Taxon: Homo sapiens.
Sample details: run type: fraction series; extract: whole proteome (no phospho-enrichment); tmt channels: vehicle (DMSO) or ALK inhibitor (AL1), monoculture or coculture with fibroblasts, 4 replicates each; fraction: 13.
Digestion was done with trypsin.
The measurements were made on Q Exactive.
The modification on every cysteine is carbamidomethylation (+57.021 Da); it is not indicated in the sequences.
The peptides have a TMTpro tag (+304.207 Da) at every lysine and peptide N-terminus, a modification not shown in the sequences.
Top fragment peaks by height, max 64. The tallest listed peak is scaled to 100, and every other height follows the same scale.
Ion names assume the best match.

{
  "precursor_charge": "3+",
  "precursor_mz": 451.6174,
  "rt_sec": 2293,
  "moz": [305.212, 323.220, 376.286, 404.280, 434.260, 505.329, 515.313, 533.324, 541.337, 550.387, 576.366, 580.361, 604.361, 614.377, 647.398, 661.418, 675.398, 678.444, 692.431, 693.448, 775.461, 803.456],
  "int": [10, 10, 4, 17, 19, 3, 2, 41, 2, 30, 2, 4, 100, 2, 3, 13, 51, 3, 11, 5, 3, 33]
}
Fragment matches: 550.387 y2, 678.444 y3, 434.260 b1, 533.324 b2, 604.361 b3, 675.398 b4, 803.456 b5, 661.418 y3-NH3, 515.313 b2-H2O, 505.329 a2, 576.366 a3, 775.461 a5, 305.212 whole tag
Possible peptides:
1. EVAAQVK (95%)
Mods: only the fixed ones
Molecular formula: C48[13C]14H107N11[15N]4O17
Calculated mass: 1351.8320 Da
Mass error: -1.2 ppm
Intensity explained: 84%
Bonds covered: 5 of 6
From protein: Parkinson disease protein 7 (PARK7, Q99497)
Precursor neutral mass: 1351.830 Da